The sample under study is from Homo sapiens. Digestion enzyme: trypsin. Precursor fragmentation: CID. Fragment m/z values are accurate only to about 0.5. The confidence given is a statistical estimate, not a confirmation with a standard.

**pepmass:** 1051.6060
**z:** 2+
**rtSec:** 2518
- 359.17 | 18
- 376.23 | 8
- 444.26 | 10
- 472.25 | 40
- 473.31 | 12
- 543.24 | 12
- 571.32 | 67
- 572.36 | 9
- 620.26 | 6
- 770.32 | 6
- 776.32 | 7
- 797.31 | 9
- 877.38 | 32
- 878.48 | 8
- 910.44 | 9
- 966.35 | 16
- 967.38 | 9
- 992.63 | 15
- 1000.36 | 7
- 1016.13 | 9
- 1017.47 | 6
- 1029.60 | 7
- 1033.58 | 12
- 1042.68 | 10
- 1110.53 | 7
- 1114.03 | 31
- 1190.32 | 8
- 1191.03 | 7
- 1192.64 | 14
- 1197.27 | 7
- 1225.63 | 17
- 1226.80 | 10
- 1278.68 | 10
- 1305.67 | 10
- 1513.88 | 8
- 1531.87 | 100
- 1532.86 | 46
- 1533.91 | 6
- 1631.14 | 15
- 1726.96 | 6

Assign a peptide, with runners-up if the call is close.
[TMT6plex]-ELVPELSLDTGTLEK[TMT6plex]
Confidence: 99%

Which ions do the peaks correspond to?
376.23 y1+, 776.32 y5+, 877.38 y6+, 992.63 y7+, 1192.64 y9+, 1305.67 y10+, 1531.87 y12+, 359.17 b1+, 472.25 b2+, 571.32 b3+, 797.31 b5+, 910.44 b6+, 1110.53 b8+, 1225.63 b9+, 1513.88 y12-H2O+, 444.26 a2+, 543.24 a3+, 1042.68 precursor-H2O++, 473.31 b2+ M+1, 572.36 b3+ M+1, 878.48 y6+ M+1, 1226.80 b9+ M+1, 1532.86 y12+ M+1

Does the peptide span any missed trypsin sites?
There are none.

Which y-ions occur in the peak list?
y1, y5, y6, y7, y9, y10 and y12.

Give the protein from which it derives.
Copper-transporting ATPase 1 (ATP7A, Q04656), residues 141 to 155.